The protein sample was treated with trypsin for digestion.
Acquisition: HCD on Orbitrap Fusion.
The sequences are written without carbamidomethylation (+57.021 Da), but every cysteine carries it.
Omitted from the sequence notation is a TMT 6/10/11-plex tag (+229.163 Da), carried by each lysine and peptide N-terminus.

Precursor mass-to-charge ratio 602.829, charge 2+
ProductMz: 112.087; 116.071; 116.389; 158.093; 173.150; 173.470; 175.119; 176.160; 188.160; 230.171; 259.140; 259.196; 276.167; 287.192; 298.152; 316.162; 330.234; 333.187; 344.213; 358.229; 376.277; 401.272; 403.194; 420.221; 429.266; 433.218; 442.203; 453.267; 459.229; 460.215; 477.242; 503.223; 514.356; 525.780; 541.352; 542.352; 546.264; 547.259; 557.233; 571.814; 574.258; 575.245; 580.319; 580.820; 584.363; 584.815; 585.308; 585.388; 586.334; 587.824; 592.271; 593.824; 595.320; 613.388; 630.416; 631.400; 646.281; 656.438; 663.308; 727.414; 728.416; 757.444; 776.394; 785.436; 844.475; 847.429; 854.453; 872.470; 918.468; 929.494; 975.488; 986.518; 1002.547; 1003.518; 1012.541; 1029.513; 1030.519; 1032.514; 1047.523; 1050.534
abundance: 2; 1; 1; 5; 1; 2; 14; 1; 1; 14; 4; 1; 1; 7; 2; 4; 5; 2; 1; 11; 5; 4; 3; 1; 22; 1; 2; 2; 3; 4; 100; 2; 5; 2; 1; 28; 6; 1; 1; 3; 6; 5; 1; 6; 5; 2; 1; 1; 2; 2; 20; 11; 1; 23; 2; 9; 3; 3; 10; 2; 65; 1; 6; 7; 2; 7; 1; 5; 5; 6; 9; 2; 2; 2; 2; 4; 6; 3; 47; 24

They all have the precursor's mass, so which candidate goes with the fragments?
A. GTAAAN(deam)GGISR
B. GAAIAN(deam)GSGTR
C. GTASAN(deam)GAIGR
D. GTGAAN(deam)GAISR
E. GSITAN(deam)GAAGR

GAAIAN(deam)GSGTR, candidate B.

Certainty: 99%
Fragment assignments: y5 at 477.24, b6 at 728.42, b4 at 542.35, b5 at 613.39, b3 at 429.27, y6 at 592.27, tag ion at 230.17, y1 at 175.12, b2 at 358.23, precursor-H2O++ at 593.82, y7 at 663.31, y9 at 847.43, b1 at 287.19, b7 at 785.44, y6-H2O at 574.26, y8 at 776.39, b9 at 929.49, y6-NH3 at 575.25, b8 at 872.47, y10 at 918.47, a2 at 330.23, a4 at 514.36, y1-NH3 at 158.09, y3-NH3 at 316.16, y2-NH3 at 259.14, y5-NH3 at 460.22, a3 at 401.27, y5-H2O at 459.23, y4-NH3 at 403.19, y7-NH3 at 646.28, a8 at 844.48, immonium R-NH3 at 112.09, y3 at 333.19, a1 at 259.20, y4 at 420.22, y2 at 276.17, a7 at 757.44, b8-H2O at 854.45